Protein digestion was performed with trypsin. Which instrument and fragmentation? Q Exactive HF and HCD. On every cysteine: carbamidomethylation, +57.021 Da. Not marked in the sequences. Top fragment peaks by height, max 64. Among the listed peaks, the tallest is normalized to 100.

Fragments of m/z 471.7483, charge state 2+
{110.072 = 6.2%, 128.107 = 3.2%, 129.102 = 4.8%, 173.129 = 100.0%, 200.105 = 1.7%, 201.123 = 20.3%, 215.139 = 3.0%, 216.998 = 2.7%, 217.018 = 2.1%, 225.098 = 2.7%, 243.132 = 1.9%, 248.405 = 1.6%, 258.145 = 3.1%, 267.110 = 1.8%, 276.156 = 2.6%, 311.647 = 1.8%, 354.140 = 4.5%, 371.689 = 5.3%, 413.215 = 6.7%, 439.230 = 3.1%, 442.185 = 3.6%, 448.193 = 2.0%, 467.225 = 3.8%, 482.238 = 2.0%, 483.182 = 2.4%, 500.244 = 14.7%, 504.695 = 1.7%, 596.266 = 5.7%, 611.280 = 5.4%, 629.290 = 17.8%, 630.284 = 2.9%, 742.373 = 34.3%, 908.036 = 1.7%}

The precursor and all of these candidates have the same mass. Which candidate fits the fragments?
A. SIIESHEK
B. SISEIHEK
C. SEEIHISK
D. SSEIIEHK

Choose A, SIIESHEK.

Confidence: 99%
Fragment assignments:
- 276.156: y2
- 413.215: y3
- 500.244: y4
- 629.290: y5
- 742.373: y6
- 371.689: y6^2
- 201.123: b2
- 129.102: y1-H2O
- 258.145: y2-H2O
- 482.238: y4-H2O
- 611.280: y5-H2O
- 173.129: a2
- 215.139: internal IE-CO
- 225.098: internal SH
- 243.132: internal IE
- 267.110: internal HE
- 354.140: internal ESH
- 467.225: internal IESH
- 483.182: internal ESHE
- 110.072: imm. H